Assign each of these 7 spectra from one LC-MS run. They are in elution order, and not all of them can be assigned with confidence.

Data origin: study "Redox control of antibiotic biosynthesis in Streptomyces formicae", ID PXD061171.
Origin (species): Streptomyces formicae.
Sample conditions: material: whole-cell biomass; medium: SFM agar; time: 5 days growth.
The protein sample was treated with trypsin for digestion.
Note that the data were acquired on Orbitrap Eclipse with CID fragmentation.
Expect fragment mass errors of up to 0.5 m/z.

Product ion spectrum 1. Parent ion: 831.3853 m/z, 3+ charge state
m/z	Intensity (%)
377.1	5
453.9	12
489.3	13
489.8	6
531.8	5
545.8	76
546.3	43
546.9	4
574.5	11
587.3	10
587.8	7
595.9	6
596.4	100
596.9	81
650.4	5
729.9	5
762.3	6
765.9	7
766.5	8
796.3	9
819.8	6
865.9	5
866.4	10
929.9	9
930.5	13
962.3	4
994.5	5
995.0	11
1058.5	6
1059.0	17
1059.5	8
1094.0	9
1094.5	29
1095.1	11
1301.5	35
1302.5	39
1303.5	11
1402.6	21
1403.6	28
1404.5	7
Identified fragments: 1301.5 (y12); 1402.6 (y13 +T); 453.9 (b6(2+)); 489.3 (b7(2+) +A); 545.8 (b8(2+) +L); 596.4 (b9(2+) +T); 1403.6 (b11 +PN[Deamidated]); 766.5 (b12(2+) +Q); 866.4 (b14(2+) +EA); 930.5 (b15(2+) +Q); 995.0 (b16(2+) +E); 1059.0 (b17(2+) +Q); 1094.5 (b18(2+) +A); 1404.5 (b11 13C)
Possible identities:
* [TMTpro]-RGESGDALTPN[Deamidated]QEAQEQANGD (0.80)
* other (0.20)

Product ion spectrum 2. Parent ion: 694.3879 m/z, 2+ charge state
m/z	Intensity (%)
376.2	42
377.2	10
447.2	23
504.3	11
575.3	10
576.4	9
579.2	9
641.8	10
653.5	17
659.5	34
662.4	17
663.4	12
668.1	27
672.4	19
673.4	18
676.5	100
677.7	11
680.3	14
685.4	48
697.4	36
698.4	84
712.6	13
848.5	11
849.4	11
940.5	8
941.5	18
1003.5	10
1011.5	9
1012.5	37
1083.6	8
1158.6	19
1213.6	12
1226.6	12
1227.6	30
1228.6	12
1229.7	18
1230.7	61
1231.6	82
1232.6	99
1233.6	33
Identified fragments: 697.4 (y7); 940.5 (y10 +GAD); 1011.5 (y11 +A); 376.2 (b1 +[TMTpro]-A); 447.2 (b2 +A); 504.3 (b3 +G); 575.3 (b4 +A); 848.5 (b7 +DTG); 579.2 (y6-NH3); 680.3 (y7-NH3); 672.4 (b5-H2O); 662.4 (a5); 377.2 (b1 13C)
Possible identities:
* [TMTpro]-AAGADTGPGPIR via the M+1 peak (0.99)

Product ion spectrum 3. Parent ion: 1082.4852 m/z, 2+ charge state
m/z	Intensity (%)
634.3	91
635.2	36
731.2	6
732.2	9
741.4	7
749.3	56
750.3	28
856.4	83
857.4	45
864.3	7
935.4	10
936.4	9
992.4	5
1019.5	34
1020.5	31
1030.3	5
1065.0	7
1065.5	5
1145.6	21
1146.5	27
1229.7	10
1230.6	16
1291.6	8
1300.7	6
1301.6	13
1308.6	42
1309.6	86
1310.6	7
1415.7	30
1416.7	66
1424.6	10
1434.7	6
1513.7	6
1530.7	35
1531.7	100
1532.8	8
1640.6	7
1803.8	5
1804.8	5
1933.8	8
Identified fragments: 634.3 (y6); 749.3 (y7 +N[Deamidated]); 864.3 (y8 +D); 935.4 (y9 +A); 1145.6 (y11 +PI); 1308.6 (y12 +Y); 741.4 (b4); 856.4 (b5 +D); 1019.5 (b6 +Y); 1229.7 (b8 +PI); 1300.7 (b9 +A); 1415.7 (b10 +D); 1530.7 (b11 +N[Deamidated]); 1803.8 (b14 +GSE); 731.2 (y7-H2O); 732.2 (y7-NH3); 1291.6 (y12-NH3); 1513.7 (b11-NH3); 635.2 (y6 13C); 750.3 (y7 13C); 857.4 (b5 13C); 1804.8 (b14 13C)
Possible identities:
* [TMTpro]-GYSEDYPIADN[Deamidated]GSEEGR (0.99)

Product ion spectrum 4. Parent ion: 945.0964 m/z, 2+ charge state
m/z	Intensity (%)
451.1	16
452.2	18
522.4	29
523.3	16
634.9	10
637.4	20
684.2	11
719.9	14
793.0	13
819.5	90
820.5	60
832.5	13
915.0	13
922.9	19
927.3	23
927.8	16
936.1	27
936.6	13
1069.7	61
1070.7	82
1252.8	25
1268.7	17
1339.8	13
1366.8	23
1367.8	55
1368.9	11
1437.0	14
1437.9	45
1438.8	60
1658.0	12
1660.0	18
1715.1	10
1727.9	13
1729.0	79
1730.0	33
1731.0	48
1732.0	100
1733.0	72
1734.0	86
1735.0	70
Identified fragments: 522.4 (y2 +AK[TMTpro]); 819.5 (y5 +PTV); 1437.0 (y8 +GQK[TMTpro]); 452.2 (b1 +[TMTpro]-F); 637.4 (b3 +GQ); 1069.7 (b4 +K[TMTpro]); 1366.8 (b7 +PTV); 684.2 (b7(2+)); 1437.9 (b8 +A); 820.5 (y5 13C)
Possible identities:
* [TMTpro]-FGQK[TMTpro]PTVAK[TMTpro] via the M+1 peak (0.98)

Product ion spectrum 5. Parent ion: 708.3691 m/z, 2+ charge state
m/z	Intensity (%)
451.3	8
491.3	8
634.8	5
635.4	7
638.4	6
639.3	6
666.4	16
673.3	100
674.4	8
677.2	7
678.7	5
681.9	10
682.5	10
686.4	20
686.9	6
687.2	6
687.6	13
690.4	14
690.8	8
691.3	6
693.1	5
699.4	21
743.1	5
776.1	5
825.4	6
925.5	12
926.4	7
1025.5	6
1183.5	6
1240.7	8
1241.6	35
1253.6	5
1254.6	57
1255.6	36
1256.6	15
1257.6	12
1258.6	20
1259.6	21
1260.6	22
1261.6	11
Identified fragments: 491.3 (b2 +[TMTpro]-GE); 638.4 (b3 +F); 925.5 (b5 +WT); 1240.7 (b8 +VTD); 926.4 (b5 13C)
Possible identities:
* [TMTpro]-GEFWTVTDR via the M+1 peak (0.35)
* other (0.65)

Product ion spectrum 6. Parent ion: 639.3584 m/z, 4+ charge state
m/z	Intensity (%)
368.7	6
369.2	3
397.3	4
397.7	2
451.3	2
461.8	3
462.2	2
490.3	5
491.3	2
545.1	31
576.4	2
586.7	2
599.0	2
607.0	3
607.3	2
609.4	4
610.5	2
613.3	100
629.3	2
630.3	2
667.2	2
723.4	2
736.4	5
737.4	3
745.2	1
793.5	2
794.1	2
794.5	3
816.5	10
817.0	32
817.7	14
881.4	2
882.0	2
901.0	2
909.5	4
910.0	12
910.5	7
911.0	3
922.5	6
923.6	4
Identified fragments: 629.3 (y5); 816.5 (y12(2+)); 545.1 (y12(3+)); 910.0 (y14(2+) +GE); 490.3 (b2 +[TMTpro]-GQ); 736.4 (b4 +FV); 793.5 (b5 +G); 922.5 (b6 +E); 609.4 (a3); 491.3 (b2 13C); 737.4 (b4 13C); 923.6 (b6 13C)
Possible identities:
* [TMTpro]-GQFVGEPASDK[TMTpro]AEELLVR via the M+1 peak (0.45)
* other (0.55)

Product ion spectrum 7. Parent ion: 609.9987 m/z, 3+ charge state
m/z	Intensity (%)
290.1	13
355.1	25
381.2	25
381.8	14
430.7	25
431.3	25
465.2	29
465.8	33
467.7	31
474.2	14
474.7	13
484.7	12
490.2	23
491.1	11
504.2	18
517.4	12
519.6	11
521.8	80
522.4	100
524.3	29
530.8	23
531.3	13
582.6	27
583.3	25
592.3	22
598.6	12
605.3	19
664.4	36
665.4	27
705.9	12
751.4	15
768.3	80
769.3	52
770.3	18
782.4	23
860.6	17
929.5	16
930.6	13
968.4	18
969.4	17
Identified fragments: 290.1 (y2 +N[Deamidated]R); 490.2 (y4 +AE); 605.3 (y5 +D); 768.3 (y6 +Y); 968.4 (y8 +SI); 484.7 (y8(2+)); 582.6 (y10(2+) +PV); 705.9 (y12(2+) +VF); 517.4 (b2 +[TMTpro]-IV); 664.4 (b3 +F); 860.6 (b5 +PV); 474.2 (b6(2+) +S); 530.8 (b7(2+) +I); 929.5 (b6-H2O); 465.2 (b6-H2O(2+)); 521.8 (b7-H2O(2+))
Possible identities:
* [TMTpro]-IVFPVSIYDAEN[Deamidated]R (0.95)